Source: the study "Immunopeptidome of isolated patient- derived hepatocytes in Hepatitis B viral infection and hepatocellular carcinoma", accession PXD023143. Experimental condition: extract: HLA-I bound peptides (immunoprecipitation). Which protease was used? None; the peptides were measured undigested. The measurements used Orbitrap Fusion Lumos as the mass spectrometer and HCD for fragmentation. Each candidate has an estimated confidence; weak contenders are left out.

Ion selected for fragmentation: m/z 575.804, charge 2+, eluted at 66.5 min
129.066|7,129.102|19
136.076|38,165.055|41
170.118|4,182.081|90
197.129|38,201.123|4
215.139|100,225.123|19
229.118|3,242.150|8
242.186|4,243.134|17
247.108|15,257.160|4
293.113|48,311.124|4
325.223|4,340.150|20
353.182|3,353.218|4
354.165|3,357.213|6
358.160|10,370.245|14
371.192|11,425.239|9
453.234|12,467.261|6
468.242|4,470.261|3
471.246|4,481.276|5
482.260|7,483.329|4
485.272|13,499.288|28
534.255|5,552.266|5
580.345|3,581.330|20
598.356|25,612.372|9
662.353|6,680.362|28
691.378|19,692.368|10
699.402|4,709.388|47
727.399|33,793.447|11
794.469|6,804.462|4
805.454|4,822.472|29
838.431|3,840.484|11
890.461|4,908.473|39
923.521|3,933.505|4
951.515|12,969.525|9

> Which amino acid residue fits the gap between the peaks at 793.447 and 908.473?
A residue mass of 115.027, that of aspartate (D), matches the observed gap of 115.026.

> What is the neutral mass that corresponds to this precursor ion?
Neutral mass: 1149.593 Da; formula: (m/z − 1.00728) × 2.

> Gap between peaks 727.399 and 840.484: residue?
The peaks are 113.085 apart, matching leucine or isoleucine (L/I) with residue mass 113.084.

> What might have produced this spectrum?
* EIDLKQLEY 99%

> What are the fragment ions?
136.076 = imm Y, 182.081 = y1, 201.123 = internal ID-CO, 215.139 = a2, 225.123 = b2-H2O, 229.118 = internal ID, 242.150 = internal QL, 242.186 = internal LK, 243.134 = b2, 257.160 = internal KQ, 293.113 = y2-H2O, 311.124 = y2, 340.150 = b3-H2O, 353.182 = internal QLE-H2O, 357.213 = internal DLK, 358.160 = b3, 370.245 = internal LKQ, 371.192 = internal QLE, 453.234 = b4-H2O, 471.246 = b4, 483.329 = internal LKQL, 485.272 = internal DLKQ, 499.288 = internal KQLE, 534.255 = y4-H2O, 552.266 = y4, 581.330 = b5-H2O, 662.353 = y5-H2O, 680.362 = y5, 699.402 = a6, 709.388 = b6-H2O, 727.399 = b6, 793.447 = y6, 822.472 = b7-H2O, 840.484 = b7, 890.461 = y7-H2O, 908.473 = y7, 951.515 = b8-H2O, 969.525 = b8

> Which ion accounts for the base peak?
The peak at m/z 215.139 is the ion a2, which here means the first 2 residues (EI), charge 1+, minus CO.

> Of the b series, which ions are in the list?
b2, b3, b4, b6, b7 and b8.

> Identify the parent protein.
Tyrosine aminotransferase (TAT, P17735), residues 195 to 203.

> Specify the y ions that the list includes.
y1, y2, y4, y5, y6 and y7.